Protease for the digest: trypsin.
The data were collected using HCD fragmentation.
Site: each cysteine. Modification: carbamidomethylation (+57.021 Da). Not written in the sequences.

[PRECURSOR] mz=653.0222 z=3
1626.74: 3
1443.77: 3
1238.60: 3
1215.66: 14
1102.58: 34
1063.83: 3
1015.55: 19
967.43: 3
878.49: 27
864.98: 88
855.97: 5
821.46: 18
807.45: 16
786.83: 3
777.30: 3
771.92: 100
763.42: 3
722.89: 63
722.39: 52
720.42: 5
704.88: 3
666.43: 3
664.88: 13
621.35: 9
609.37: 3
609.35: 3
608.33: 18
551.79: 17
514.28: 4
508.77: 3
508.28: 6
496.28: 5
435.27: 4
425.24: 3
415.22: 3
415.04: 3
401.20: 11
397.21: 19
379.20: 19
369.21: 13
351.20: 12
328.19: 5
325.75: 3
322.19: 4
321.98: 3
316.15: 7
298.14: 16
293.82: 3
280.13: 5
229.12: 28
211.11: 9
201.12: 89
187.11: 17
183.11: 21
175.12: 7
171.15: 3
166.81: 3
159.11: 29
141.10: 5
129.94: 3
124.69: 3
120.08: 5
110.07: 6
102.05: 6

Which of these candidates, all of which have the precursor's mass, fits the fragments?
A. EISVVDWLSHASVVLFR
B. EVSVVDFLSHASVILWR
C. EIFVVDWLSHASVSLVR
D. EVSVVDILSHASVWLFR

D = EVSVVDILSHASVWLFR.

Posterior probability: 99%
Fragment annotation: 175.12 is y1, 322.19 is y2, 435.27 is y3, 621.35 is y4, 720.42 is y5, 807.45 is y6, 878.49 is y7, 1015.55 is y8, 508.28 is y8++, 1102.58 is y9, 551.79 is y9++, 1215.66 is y10, 608.33 is y10++, 664.88 is y11++, 1443.77 is y12, 722.39 is y12++, 771.92 is y13++, 821.46 is y14++, 864.98 is y15++, 229.12 is b2, 316.15 is b3, 415.22 is b4, 514.28 is b5, 855.97 is y15-H2O++, 211.11 is b2-H2O, 298.14 is b3-H2O, 397.21 is b4-H2O, 496.28 is b5-H2O, 102.05 is a1, 201.12 is a2, 159.11 is int VS-CO, 187.11 is int VS, 328.19 is int VDI, 401.20 is int SVVD, 110.07 is imm. H, 120.08 is imm. F, 722.89 is y12++ 13C